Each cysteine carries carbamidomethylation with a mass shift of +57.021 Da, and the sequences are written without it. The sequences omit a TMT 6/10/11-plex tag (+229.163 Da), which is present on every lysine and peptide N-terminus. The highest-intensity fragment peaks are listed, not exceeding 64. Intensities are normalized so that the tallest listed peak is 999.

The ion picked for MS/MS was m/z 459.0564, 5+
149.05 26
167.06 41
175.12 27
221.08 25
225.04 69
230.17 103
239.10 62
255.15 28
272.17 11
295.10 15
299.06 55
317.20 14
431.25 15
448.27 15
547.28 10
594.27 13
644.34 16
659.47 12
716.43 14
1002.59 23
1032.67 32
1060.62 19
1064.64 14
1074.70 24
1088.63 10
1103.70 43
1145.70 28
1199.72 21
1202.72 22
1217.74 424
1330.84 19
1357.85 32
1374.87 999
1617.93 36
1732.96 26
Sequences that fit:
1) SNQN(deam)GKDSKPSSTPR - 90%
Modified residues: deamidation on N4
Precursor error: -1.3 ppm
Precursor neutral mass: 2290.246 Da
Order not fixed by the main ion series: G5-K9, S11-T13
Fragment annotation:
y1: 175.12
whole tag: 230.17
y2-NH3: 255.15
y2: 272.17
b1: 317.20
b2: 431.25
y5: 547.28
y6: 644.34
y11: 1617.93
y12: 1732.96

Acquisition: Sample source (organism): Homo sapiens. Recorded for this sample: strain: iPSC line with NKX2-1 GFP and SFTPC tdTomato reporters; material: iPSC-derived alveolar epithelial type 2 cells; genotype: doxycycline-inducible KRAS G12D in AAVS1; extract: whole proteome; tmt mix: doxycycline vs vehicle. Protein cleavage by trypsin. Instrument of acquisition: Q Exactive HF-X. Peaks come from MaxQuant's processed lists, in which most multiply charged fragments are given as 1+.